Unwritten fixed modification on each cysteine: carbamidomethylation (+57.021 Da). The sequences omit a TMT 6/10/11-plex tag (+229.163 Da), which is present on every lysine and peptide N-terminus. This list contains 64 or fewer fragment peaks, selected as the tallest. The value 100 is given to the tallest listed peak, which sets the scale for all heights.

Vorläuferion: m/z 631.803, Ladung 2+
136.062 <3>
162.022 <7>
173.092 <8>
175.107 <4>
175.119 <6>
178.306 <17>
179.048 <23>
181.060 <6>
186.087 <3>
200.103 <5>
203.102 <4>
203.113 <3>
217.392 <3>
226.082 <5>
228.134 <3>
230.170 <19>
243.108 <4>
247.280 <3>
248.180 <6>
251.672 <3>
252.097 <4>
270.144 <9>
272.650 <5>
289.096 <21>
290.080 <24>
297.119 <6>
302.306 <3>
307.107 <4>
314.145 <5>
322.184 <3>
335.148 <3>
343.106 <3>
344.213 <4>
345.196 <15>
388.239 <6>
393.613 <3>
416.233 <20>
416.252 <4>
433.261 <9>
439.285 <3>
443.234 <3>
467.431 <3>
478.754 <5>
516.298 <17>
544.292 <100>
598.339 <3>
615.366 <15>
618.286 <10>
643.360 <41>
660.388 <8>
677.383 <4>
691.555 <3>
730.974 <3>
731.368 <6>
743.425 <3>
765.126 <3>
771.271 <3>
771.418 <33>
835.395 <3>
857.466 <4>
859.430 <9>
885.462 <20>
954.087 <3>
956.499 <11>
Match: DAQVQNAQC
Match confidence: 99%
Theoretical neutral mass: 1261.5924 Da | Backbone bonds with an ion: 8 of 8 | Neutral mass: 1261.591 Da | Residues whose order the peaks leave open: none
Labelled peaks:
136.062 <3> [n/a]
162.022 <7> [n/a]
173.092 <8> [n/a]
175.107 <4> [n/a]
175.119 <6> [n/a]
178.306 <17> [n/a]
179.048 <23> [y1]
181.060 <6> [n/a]
186.087 <3> [internal NA]
200.103 <5> [internal AQ]
203.102 <4> [n/a]
203.113 <3> [n/a]
217.392 <3> [n/a]
226.082 <5> [n/a]
228.134 <3> [internal QV]
230.170 <19> [tag ion]
243.108 <4> [internal QN]
247.280 <3> [n/a]
248.180 <6> [n/a]
251.672 <3> [n/a]
252.097 <4> [n/a]
270.144 <9> [n/a]
272.650 <5> [n/a]
289.096 <21> [y2-H2O]
290.080 <24> [y2-NH3]
297.119 <6> [n/a]
302.306 <3> [n/a]
307.107 <4> [y2]
314.145 <5> [internal QNA]
322.184 <3> [n/a]
335.148 <3> [n/a]
343.106 <3> [n/a]
344.213 <4> [n/a]
345.196 <15> [b1]
388.239 <6> [a2]
393.613 <3> [n/a]
416.233 <20> [b2]
416.252 <4> [n/a]
433.261 <9> [n/a]
439.285 <3> [n/a]
443.234 <3> [n/a]
467.431 <3> [n/a]
478.754 <5> [n/a]
516.298 <17> [a3]
544.292 <100> [b3]
598.339 <3> [n/a]
615.366 <15> [a4]
618.286 <10> [n/a]
643.360 <41> [b4]
660.388 <8> [n/a]
677.383 <4> [n/a]
691.555 <3> [n/a]
730.974 <3> [n/a]
731.368 <6> [n/a]
743.425 <3> [a5]
765.126 <3> [n/a]
771.271 <3> [n/a]
771.418 <33> [b5]
835.395 <3> [n/a]
857.466 <4> [a6]
859.430 <9> [n/a]
885.462 <20> [b6]
954.087 <3> [n/a]
956.499 <11> [b7]

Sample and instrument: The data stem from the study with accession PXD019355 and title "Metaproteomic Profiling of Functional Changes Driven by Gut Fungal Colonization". Source organism: Mus musculus. Conditions of this sample: material: jejunal tissue. Protease for the digest: trypsin. Peptides were fragmented with HCD and the spectra were recorded on Orbitrap Fusion Lumos.